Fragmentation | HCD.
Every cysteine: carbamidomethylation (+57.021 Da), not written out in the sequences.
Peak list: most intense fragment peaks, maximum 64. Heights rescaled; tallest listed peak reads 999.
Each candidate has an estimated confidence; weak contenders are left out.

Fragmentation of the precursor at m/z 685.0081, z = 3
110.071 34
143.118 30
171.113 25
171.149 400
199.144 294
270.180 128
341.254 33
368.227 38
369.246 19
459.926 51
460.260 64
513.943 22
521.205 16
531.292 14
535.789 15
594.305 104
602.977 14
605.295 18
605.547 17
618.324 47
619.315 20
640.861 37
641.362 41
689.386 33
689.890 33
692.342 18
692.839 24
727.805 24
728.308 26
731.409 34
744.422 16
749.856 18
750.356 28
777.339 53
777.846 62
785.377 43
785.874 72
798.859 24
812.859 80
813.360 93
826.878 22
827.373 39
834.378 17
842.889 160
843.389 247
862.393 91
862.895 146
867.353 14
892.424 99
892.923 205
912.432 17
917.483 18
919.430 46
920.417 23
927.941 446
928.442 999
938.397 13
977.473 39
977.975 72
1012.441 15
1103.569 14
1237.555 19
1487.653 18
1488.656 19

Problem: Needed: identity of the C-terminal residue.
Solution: That is leucine or isoleucine (L/I).

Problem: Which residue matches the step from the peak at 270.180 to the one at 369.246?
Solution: The interval measures 99.066 and matches valine (V), residue mass 99.068.

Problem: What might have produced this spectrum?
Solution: VVAVDADSGHNAWLSYHVL (high, 99%)

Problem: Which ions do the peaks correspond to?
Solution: 110.071 is H immonium | 143.118 is VA-CO internal | 171.113 is VA internal | 171.149 is a2 | 199.144 is b2 | 270.180 is b3 | 341.254 is a4 | 368.227 is y3 | 369.246 is b4 | 531.292 is y4 | 618.324 is y5 | 692.342 is y12^2+ | 692.839 is y12^2+ iso1 | 731.409 is y6 | 749.856 is y13^2+ | 750.356 is y13^2+ iso1 | 785.377 is y14^2+ | 785.874 is y14^2+ iso1 | 842.889 is y15^2+ | 843.389 is y15^2+ iso1 | 892.424 is y16^2+ | 892.923 is y16^2+ iso1 | 917.483 is y7 | 919.430 is y17-NH3^2+ | 927.941 is y17^2+ | 977.473 is y18^2+ | 977.975 is y18^2+ iso1

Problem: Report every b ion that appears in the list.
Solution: b2, b3 and b4.